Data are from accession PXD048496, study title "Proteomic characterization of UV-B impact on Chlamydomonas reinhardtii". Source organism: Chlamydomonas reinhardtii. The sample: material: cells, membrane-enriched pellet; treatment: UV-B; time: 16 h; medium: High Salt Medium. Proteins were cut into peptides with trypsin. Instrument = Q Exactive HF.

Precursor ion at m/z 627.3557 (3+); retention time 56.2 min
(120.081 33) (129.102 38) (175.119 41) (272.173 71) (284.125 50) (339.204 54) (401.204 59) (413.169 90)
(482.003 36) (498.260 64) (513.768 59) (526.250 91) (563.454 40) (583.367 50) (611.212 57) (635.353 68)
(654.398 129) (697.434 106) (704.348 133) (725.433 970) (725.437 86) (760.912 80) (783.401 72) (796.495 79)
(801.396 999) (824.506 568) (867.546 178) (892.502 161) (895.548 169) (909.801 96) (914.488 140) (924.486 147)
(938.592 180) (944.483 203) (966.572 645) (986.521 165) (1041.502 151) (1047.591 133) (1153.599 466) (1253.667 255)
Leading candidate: LRAELAAVAALPDAELEK (prob. 0.90)
Modified residues: none | Molecular formula: C83H142N22O27 | Precursor mass error: +2.0 ppm | Intensity explained: 62% | Backbone bonds with an ion: 8 of 17 | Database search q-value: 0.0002 | Organism: Chlamydomonas reinhardtii | Measured neutral mass: 1879.045 Da | Order not shown by the fragments: L1-L5, D13-K18
Fragment matches:
(120.081 33)[?] (129.102 38)[y(1)-H2O] (175.119 41)[?] (272.173 71)[?] (284.125 50)[int(PDA)] (339.204 54)[?] (401.204 59)[y(7)^2+] (413.169 90)[int(PDAE)]
(482.003 36)[?] (498.260 64)[?] (513.768 59)[?] (526.250 91)[int(PDAEL)] (563.454 40)[?] (583.367 50)[b(5)] (611.212 57)[?] (635.353 68)[?]
(654.398 129)[b(6)] (697.434 106)[a(7)] (704.348 133)[y(6)] (725.433 970)[b(7)] (725.437 86)[?] (760.912 80)[?] (783.401 72)[y(7)-H2O] (796.495 79)[?]
(801.396 999)[y(7)] (824.506 568)[b(8)] (867.546 178)[a(9)] (892.502 161)[?] (895.548 169)[b(9)] (909.801 96)[?] (914.488 140)[y(8)] (924.486 147)[?]
(938.592 180)[?] (944.483 203)[?] (966.572 645)[b(10)] (986.521 165)[?] (1041.502 151)[?] (1047.591 133)[?] (1153.599 466)[?] (1253.667 255)[?]